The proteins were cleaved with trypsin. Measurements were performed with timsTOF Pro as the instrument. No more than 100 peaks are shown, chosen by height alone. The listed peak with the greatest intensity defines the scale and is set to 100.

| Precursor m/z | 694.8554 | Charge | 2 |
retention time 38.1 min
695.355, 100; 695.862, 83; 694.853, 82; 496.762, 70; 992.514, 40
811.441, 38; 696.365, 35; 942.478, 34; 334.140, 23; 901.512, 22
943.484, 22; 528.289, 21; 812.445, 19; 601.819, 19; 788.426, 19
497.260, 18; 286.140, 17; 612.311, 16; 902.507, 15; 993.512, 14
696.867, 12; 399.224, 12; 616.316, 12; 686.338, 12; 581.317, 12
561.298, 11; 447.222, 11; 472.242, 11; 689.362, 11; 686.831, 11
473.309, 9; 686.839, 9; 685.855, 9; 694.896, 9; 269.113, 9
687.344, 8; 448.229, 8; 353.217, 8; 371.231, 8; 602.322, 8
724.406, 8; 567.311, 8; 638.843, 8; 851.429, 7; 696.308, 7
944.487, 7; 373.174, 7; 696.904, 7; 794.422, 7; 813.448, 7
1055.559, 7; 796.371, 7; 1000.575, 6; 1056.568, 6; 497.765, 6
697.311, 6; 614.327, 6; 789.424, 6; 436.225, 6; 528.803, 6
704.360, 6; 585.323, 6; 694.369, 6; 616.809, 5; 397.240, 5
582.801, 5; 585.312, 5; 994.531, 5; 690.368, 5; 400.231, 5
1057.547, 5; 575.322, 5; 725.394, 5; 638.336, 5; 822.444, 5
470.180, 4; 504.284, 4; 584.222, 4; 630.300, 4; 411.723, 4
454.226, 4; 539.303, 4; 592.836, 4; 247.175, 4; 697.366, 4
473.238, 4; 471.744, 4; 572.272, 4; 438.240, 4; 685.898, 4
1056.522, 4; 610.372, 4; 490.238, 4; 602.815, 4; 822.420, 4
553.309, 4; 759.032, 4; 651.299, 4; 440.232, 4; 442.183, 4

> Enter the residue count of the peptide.
Peptide length = 12 residues.

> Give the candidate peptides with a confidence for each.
{"DAFLMSNHNLVK": "near certain"}

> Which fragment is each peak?
* 695.355 = prec++ M+1
* 695.862 = prec++ M+2
* 694.853 = prec++
* 811.441 = y7
* 696.365 = prec++ M+3
* 942.478 = y8
* 334.140 = b3
* 943.484 = y8 M+1
* 528.289 = y9++
* 812.445 = y7 M+1
* 601.819 = y10++
* 686.338 = prec-NH3++
* 447.222 = b4
* 473.309 = y4
* 686.839 = prec-NH3++ M+1
* 685.855 = prec-H2O++
* 687.344 = prec-NH3++ M+2
* 602.322 = y10++ M+1
* 724.406 = y6
* 944.487 = y8 M+2
* 794.422 = y7-NH3
* 813.448 = y7 M+2
* 1055.559 = y9
* 1056.568 = y9 M+1
* 470.180 = int MSNH
* 471.744 = y8++
* 572.272 = b10++
* 610.372 = y5

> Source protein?
Mfa1 family fimbria major subunit (E1J06_19770, A0A0K2HG61), residues 170 to 181; the same sequence is also encoded elsewhere (other genes: 2).

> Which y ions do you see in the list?
y4, y5, y6, y7, y8, y9 and y10.

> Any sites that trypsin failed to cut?
Zero.